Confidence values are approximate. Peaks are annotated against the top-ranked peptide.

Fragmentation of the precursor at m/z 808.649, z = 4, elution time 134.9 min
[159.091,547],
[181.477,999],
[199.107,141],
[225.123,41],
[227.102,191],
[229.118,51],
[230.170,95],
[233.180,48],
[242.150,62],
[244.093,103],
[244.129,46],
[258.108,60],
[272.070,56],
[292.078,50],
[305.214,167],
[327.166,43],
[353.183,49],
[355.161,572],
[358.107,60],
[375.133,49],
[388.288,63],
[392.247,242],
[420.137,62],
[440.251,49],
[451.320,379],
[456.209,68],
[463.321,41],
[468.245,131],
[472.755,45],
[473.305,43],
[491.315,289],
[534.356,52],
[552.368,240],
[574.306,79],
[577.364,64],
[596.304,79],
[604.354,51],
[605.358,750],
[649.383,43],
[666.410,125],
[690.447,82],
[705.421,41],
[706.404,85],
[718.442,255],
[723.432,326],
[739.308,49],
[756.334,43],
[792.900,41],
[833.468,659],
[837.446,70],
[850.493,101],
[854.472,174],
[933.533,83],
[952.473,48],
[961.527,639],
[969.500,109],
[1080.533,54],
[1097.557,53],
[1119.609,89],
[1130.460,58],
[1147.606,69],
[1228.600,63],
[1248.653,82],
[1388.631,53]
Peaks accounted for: 159.091 -> immonium W, 199.107 -> int. TP, 227.102 -> int. PE, 229.118 -> int. LD, 242.150 -> int. QI, 244.093 -> int. DQ, 258.108 -> int. EQ, 292.078 -> int. C[Carbamidomethyl]M, 305.214 -> whole tag, 355.161 -> int. PEQ, 375.133 -> int. MQD, 392.247 -> b1, 420.137 -> int. QC[Carbamidomethyl]M, 451.320 -> y1, 456.209 -> int. TPEQ, 463.321 -> a2, 468.245 -> int. PEQI, 473.305 -> b2-H2O, 491.315 -> b2, 534.356 -> y2-H2O, 552.368 -> y2, 577.364 -> a3, 596.304 -> int. PEQIQ, 605.358 -> b3, 649.383 -> y3-NH3, 666.410 -> y3, 690.447 -> a4, 705.421 -> y4-H2O, 706.404 -> y4-NH3, 718.442 -> b4, 723.432 -> y4, 756.334 -> int. PEQIQC[Carbamidomethyl], 833.468 -> b5, 837.446 -> y5-NH3, 854.472 -> y5, 933.533 -> a6, 952.473 -> y6-NH3, 961.527 -> b6, 969.500 -> y6, 1080.533 -> y7-NH3, 1097.557 -> y7, 1119.609 -> a7, 1147.606 -> b7, 1228.600 -> y8, 1248.653 -> b8, 1388.631 -> y9
Rank 1: [TMTpro]-SVNLDQWTPEQIQC[Carbamidomethyl]MQDMGNTK[TMTpro] (near certain, 99%)
Modifications: a TMTpro tag on the N-terminus, carbamidomethylation on C14 and a TMTpro tag on K22; Calculated monoisotopic mass: 3230.5656 Da; Cleavages seen: 17 of 21; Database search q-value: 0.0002

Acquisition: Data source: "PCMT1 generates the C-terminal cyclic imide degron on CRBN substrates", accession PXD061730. Organisms in this study: Homo sapiens and Mus musculus. The sample: run type: fraction series; material: hippocampus; tmt channels: wild type and Crbn knockout mice (4 each); fraction: 10. Enzymatic digestion was performed using trypsin. MS2 spectra: HCD, acquired on Orbitrap Eclipse.